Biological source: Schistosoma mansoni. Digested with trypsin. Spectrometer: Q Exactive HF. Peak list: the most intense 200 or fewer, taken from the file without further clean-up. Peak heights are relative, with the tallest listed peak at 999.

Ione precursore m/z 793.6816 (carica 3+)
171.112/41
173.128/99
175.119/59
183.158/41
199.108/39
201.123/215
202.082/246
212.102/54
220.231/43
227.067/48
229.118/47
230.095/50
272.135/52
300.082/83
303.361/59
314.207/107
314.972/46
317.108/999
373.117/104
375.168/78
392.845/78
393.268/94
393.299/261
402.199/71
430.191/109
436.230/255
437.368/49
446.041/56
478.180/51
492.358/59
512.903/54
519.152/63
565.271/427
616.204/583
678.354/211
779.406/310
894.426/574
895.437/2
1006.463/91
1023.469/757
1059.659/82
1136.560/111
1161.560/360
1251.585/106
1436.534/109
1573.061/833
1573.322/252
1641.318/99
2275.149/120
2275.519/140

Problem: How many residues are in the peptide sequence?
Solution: The peptide has 20 residues.

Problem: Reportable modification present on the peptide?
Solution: Yes; carbamidomethylation on C8.

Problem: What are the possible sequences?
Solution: SNDLPTPC[Carbamidomethyl]DQDIEDTIEFNR
Confidence: high

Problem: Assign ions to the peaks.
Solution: [(317.108, "b3"), (1023.469, "y8"), (616.204, "internal PC[Carbamidomethyl]DQD"), (894.426, "y7"), (565.271, "y4"), (779.406, "y6"), (436.230, "y3"), (202.082, "b2"), (201.123, "internal DL-CO"), (678.354, "y5"), (1136.560, "y9"), (430.191, "b4"), (1251.585, "y10"), (373.117, "internal PC[Carbamidomethyl]D"), (300.082, "b3-NH3"), (402.199, "a4"), (519.152, "internal C[Carbamidomethyl]DQD"), (175.119, "y1"), (272.135, "y2-NH3"), (229.118, "internal DL"), (171.112, "internal PT-CO"), (199.108, "internal PT"), (895.437, "y7 M+1")]

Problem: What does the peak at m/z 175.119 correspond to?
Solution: The signal at m/z 175.119 corresponds to y1, namely the last residue (R), charge 1+.